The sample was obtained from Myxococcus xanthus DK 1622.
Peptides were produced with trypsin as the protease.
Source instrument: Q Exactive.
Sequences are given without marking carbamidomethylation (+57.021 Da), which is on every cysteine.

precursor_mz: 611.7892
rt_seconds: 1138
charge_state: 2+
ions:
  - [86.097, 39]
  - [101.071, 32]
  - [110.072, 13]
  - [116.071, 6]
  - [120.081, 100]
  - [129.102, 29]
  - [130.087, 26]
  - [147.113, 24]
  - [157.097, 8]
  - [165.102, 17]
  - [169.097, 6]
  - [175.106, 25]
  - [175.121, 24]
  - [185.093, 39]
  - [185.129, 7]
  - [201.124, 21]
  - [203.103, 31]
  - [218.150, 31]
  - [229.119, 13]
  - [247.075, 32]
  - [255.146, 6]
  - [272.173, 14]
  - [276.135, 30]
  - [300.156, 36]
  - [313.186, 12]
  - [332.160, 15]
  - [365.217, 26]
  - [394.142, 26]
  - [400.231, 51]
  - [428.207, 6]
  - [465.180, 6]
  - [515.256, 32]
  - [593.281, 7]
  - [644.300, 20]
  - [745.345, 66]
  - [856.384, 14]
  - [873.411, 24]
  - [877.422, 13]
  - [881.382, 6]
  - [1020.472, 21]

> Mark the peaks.
175.121: y1
272.173: y2
400.231: y4
515.256: y5
644.300: y6
745.345: y7
873.411: y8
1020.472: y9
203.103: b2
255.146: y2-NH3
856.384: y8-NH3
428.207: y8-H2O 2+
185.093: b2-H2O
332.160: b3-H2O
175.106: a2
169.097: internal AP
276.135: internal FQ
101.071: imm. Q
120.081: imm. F

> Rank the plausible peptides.
TTFQTEDGAPR (99%)

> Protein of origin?
Non-ribosomal peptide synthetase/polyketide synthase (MXAN_3779, Q1D5W2), residues 10882 to 10892.

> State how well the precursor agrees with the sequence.
Since the calculated m/z is 611.7886, the error works out to +1.0 ppm.

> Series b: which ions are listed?
b2.

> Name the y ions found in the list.
y1, y2, y4, y5, y6, y7, y8 and y9.